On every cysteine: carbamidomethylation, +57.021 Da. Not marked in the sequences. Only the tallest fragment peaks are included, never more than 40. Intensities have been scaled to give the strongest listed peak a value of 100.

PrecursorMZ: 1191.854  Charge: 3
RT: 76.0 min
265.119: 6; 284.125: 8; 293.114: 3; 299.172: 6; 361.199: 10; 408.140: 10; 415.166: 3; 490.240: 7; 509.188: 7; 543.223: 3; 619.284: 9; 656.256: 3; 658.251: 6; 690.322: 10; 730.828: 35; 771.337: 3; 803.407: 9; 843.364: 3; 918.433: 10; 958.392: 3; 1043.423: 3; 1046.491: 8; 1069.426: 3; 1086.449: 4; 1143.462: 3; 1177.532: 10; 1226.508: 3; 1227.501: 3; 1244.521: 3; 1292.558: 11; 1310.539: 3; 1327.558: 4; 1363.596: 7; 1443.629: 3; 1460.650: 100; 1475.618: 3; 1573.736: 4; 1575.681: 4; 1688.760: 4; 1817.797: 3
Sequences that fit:
  AINWNDEDQGTTFTYEDIPADMQDLAEEWR - 99%
Modified residues: none | Formula: C155H221N39O57S | Monoisotopic mass: 3572.5314 Da | Matched intensity: 97% | Species: Photorhabdus laumondii
Marked peaks:
y12 1460.650
y12²⁺ 730.828
y10 1292.558
y2 361.199
y7 918.433
YED internal 408.140
y9 1177.532
y5 690.322
y6 803.407
y4 619.284
PAD internal 284.125
y8 1046.491
TYED internal 509.188
y3 490.240
y11 1363.596
TY internal 265.119
b3 299.172
PADMQD internal 658.251
y14 1688.760
b9 1086.449
b14-H2O 1575.681
y13 1573.736
b12-H2O 1327.558
b11 1244.521
b13-NH3 1475.618
PADMQ internal 543.223
b8 958.392
y15 1817.797
NWN internal 415.166
b7 843.364
YE internal 293.114
y12-NH3 1443.629
b11-NH3 1227.501
b10 1143.462
b9-NH3 1069.426
b11-H2O 1226.508

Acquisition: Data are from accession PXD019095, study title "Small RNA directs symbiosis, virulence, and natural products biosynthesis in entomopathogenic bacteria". Sampled organism(s): Photorhabdus laumondii. Cell pellets lysed in deoxycholate buffer, reduced with TCEP, alkylated with chloroacetamide, trypsin digested, desalted on C18 spin columns; nanoLC C18 30 min gradient on Q Exactive Plus, label-free quantification. enzyme=trypsin.